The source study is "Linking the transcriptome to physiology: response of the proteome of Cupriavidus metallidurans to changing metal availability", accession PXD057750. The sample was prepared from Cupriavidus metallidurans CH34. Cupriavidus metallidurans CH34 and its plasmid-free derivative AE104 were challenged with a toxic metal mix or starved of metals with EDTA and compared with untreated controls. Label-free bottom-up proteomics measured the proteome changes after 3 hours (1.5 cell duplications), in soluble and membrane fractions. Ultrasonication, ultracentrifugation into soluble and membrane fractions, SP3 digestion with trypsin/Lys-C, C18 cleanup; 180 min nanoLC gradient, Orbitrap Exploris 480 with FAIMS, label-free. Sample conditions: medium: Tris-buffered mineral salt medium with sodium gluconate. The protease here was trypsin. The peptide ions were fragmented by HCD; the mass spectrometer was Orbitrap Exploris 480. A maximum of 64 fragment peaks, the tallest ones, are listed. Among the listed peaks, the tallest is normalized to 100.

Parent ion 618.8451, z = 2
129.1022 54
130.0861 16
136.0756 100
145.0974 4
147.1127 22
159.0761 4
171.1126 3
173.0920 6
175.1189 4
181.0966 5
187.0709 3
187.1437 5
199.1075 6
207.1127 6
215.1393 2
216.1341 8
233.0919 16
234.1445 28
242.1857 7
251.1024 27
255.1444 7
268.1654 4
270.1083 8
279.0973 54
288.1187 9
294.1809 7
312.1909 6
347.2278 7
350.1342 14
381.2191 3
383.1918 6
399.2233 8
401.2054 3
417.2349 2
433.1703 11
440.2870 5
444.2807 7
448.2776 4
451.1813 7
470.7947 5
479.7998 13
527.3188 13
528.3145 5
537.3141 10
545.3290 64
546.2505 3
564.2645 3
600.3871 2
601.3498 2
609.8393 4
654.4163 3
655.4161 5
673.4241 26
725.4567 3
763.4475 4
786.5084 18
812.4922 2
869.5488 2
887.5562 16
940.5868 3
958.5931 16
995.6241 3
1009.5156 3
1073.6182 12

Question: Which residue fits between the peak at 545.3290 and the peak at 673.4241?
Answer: The interval measures 128.0951 and matches lysine (K), residue mass 128.0950.

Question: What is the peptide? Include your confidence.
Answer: YDATLKPTLSK
Match probability: 99%

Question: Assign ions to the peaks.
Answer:
129.10 → y1-H2O
130.09 → y1-NH3
136.08 → immonium Y
145.10 → AT-CO internal
147.11 → y1
159.08 → DA-CO internal
171.11 → PT-CO internal
173.09 → AT internal
181.10 → PT-H2O internal
187.07 → DA internal
187.14 → TL-CO internal
199.11 → PT internal
215.14 → TL internal
216.13 → y2-H2O
234.14 → y2
242.19 → LK internal
251.10 → a2
270.11 → DAT-H2O internal
279.10 → b2
288.12 → DAT internal
294.18 → PTL-H2O internal
312.19 → PTL internal
347.23 → y3
350.13 → b3
399.22 → PTLS internal
401.21 → DATL internal
433.17 → b4-H2O
440.29 → TLKP internal
444.28 → y8++
448.28 → y4
451.18 → b4
470.79 → y9-H2O++
479.80 → y9++
527.32 → y5-H2O
537.31 → y10++
545.33 → y5
546.25 → b5-H2O
564.26 → b5
609.84 → precursor-H2O++
655.42 → y6-H2O
673.42 → y6
786.51 → y7
869.55 → y8-H2O
887.56 → y8
940.59 → y9-H2O
958.59 → y9
1073.62 → y10

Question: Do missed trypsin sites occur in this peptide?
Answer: No missed cleavages.

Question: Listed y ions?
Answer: y1, y2, y3, y4, y5, y6, y7, y8, y9 and y10.

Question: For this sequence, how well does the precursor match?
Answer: That is an error of -0.4 ppm, since the calculated m/z is 618.8454.

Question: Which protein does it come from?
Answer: Small ribosomal subunit protein uS9 (rpsI, Q1LRC9), residues 90 to 100.